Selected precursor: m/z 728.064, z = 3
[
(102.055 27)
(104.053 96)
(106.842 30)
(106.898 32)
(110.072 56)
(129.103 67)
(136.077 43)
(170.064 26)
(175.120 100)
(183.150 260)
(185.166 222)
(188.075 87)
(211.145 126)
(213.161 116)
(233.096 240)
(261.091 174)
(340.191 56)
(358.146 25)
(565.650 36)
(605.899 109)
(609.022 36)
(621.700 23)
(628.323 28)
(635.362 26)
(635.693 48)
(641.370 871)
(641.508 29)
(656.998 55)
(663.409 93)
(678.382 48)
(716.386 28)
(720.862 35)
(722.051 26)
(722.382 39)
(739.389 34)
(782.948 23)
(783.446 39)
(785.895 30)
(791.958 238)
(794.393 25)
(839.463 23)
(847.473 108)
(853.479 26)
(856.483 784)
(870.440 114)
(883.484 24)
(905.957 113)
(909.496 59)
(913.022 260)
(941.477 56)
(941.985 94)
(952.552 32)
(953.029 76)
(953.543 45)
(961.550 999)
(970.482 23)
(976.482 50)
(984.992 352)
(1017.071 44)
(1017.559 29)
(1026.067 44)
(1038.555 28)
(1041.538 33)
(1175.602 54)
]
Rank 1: MEPIEQEDLVKLNQAIRR
Reliability: 0.90
Theoretical neutral mass: 2181.1576 Da; Cleavages seen: 8 of 17; Residues the ladder does not order: Q6-E7, L9-R17
Ion assignments:
Imm-E: 102.06
Imm-M: 104.05
y1: 175.12
int(PI-28): 183.15
int(LV-28): 185.17
int(PI): 211.15
int(LV): 213.16
a2: 233.10
b2: 261.09
int(EPI): 340.19
b3: 358.15
y10^2: 605.90
y15^3: 609.02
y16^3: 641.37
y11^2: 663.41
p-17^3: 722.38
y13-18^2: 782.95
y13-17^2: 783.45
y13^2: 791.96
y14-18^2: 847.47
y14^2: 856.48
y15^2: 913.02
y16-18^2: 952.55
y16-17^2: 953.03
y16^2: 961.55
y17-18^2: 1017.07
y17-17^2: 1017.56
y17^2: 1026.07

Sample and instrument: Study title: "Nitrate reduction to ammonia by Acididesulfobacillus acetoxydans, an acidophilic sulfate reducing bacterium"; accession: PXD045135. The sample material stems from Acididesulfobacillus acetoxydans. Cells sonicated, proteins reduced, alkylated, captured by protein aggregation capture, trypsin digested, C8 cleanup; nanoLC EASY-nLC1000 C18 50 min gradient, Orbitrap Exploris 480 DDA, MaxQuant LFQ. Sample conditions: strain: DSM 29876; material: cells; medium: anoxic basal medium with glycerol and yeast extract; time: mid-exponential phase; treatment: nitrate as electron acceptor (20 mM nitrate). Digestion was done with trypsin. Mass spectrometer: Orbitrap Exploris 480. Fragmentation method: HCD.